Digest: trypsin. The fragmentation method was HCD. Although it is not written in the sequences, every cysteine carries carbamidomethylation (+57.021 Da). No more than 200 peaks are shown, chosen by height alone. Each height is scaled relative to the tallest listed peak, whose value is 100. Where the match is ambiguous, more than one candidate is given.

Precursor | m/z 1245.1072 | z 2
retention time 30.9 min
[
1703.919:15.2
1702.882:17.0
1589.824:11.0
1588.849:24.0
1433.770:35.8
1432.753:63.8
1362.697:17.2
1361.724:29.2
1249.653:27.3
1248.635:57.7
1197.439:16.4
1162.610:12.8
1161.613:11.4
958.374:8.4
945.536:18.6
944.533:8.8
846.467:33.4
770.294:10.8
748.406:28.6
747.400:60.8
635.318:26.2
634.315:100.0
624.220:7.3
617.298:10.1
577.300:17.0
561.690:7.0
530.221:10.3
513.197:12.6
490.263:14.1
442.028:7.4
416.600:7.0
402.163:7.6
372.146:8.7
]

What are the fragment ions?
y7	634.315
y15	1432.753
y8	747.400
y13	1248.635
y9	846.467
y14	1361.724
y8 iso1	748.406
y7 iso1	635.318
y17	1588.849
y10	945.536
y18	1702.882
y6	577.300
y5	490.263
y12 iso1	1162.610
b5-NH3	513.197
y12	1161.613
b7-NH3	770.294
b5	530.221
y7-NH3	617.298
b9	958.374
b4	402.163

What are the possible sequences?
DATNQEQNGVALSSEVVIGSGNTAK, probability 0.99

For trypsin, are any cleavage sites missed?
Zero missed sites.

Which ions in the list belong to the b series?
b4, b5 and b9.